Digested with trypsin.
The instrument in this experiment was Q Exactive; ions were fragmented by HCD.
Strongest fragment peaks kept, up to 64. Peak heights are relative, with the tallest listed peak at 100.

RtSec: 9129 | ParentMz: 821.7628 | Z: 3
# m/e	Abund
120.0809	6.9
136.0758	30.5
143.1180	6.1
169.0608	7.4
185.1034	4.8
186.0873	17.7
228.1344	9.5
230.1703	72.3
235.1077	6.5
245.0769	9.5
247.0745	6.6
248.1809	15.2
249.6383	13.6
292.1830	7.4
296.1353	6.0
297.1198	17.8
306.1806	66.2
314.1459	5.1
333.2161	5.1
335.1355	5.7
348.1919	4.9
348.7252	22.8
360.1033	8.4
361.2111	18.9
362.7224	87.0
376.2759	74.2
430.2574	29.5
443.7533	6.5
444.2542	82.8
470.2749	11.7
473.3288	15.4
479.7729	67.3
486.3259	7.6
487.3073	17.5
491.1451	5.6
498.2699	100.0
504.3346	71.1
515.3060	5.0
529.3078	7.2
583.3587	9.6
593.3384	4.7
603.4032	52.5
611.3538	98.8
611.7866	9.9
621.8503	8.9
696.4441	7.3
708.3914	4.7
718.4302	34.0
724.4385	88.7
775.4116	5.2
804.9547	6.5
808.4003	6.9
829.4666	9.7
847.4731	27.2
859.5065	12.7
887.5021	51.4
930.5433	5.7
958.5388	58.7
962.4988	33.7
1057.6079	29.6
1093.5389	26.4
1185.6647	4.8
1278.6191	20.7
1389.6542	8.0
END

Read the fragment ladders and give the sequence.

Neutral mass 2462.267 Da (precursor m/z 821.7628, 3+).

The y-ion series, read from the C-terminus, with a start of 19.018 (water plus a proton):
y1 376.2759: +357.2581 = K(+229.16)
y2 504.3346: +128.0587 = Q
y3 603.4032: +99.0686 = V
y4 718.4302: +115.0270 = D
y5 847.4731: +129.0429 = E
y6 962.4988: +115.0257 = D
y7 1093.5389: +131.0401 = M
y9 1278.6191: +185.0802 = a mass that would fit A + N, or G + Q
From the last y ion to the whole peptide (MH+): 1184.65 = unidentified residues

The b ions, taken from the N-terminus, build up from a proton (1.007):
b1 361.2111: +360.2038 = M with the terminal +229.16
b2 498.2699: +137.0588 = H
b3 611.3538: +113.0839 = L/I
b4 724.4385: +113.0847 = L/I
b5 887.5021: +163.0636 = Y
b6 958.5388: +71.0367 = A
b7 1057.6079: +99.0691 = V
b8 1185.6647: +128.0568 = Q

Together the steps give (tmt)-MHLLYAVQ[185.0802 Da]MDEDVQK(tmt), with each open stretch written as its mass. Leu and Ile weigh the same, so both are written L.

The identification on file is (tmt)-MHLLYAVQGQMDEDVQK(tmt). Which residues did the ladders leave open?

185.0802 = GQ (calculated 185.080)
Its calculated mass is 2462.270 Da, and the precursor gives 2462.267.

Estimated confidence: 99%
Fragment annotation:
imm. Y: 136.0758
int. QG: 186.0873
int. VQ: 228.1344
whole tag: 230.1703
int. YA: 235.1077
int. DE: 245.0769
int. MD: 247.0745
b2(2+): 249.6383
b3(2+): 306.1806
int. QGQ: 314.1459
a1: 333.2161
int. LYA: 348.1919
int. DED: 360.1033
b1: 361.2111
b4(2+): 362.7224
y1: 376.2759
b5(2+): 444.2542
a2: 470.2749
b6(2+): 479.7729
y2-18: 486.3259
y2-17: 487.3073
int. MDED: 491.1451
b2: 498.2699
y2: 504.3346
b7(2+): 529.3078
a3: 583.3587
b8(2+): 593.3384
y3: 603.4032
b3: 611.3538
b9(2+): 621.8503
a4: 696.4441
y4: 718.4302
b4: 724.4385
y5-18: 829.4666
y5: 847.4731
a5: 859.5065
b5: 887.5021
a6: 930.5433
b6: 958.5388
y6: 962.4988
b7: 1057.6079
y7: 1093.5389
b8: 1185.6647
y9: 1278.6191
y10-17: 1389.6542